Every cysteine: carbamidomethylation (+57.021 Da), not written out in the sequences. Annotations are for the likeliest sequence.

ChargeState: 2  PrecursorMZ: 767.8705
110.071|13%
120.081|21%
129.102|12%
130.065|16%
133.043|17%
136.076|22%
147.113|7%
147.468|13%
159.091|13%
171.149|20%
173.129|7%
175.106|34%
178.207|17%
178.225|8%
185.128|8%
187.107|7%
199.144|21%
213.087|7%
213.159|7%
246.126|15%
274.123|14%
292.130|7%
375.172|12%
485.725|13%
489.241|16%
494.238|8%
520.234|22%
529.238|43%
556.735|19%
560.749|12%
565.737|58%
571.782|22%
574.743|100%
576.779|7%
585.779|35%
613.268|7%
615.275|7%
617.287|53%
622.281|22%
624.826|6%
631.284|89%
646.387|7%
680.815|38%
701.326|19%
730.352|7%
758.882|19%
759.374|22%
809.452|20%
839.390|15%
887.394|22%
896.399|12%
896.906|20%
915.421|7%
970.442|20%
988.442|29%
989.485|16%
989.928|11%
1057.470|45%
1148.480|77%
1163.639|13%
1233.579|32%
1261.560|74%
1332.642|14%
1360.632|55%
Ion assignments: y2 = 175.106, b5 = 489.241, b7 = 701.326, b8 = 887.394, b9 = 988.442, b10 = 1148.480, b10++ = 574.743, b11 = 1261.560, b11++ = 631.284, b12 = 1360.632, b12++ = 680.815, b13++ = 730.352, b9-H2O = 970.442, b9-H2O++ = 485.725, b10-H2O++ = 565.737, b11-H2O++ = 622.281, a11 = 1233.579, a12 = 1332.642, internal-VV-CO = 171.149, internal-VV = 199.144, internal-PD = 213.087, internal-IV = 213.159, internal-CI-CO = 246.126, internal-CI = 274.123, internal-TCI = 375.172, imm(C(cam)) = 133.043, imm(W) = 159.091
Possible sequences:
  SSTGRPDWTCIVVG (0.95)
Modifications: only the fixed ones; Elemental formula: C65H103N19O22S; Calculated monoisotopic mass: 1533.7246 Da; Backbone bonds with an ion: 8 of 13; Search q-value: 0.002; Residues the ladder does not order: S1-R5, P6-D7

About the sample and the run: Experimental condition: run type: standard; material: synthetic tryptic peptide pool. Instrument and fragmentation method: Orbitrap Fusion ETD, HCD. The peptides are synthetic standards.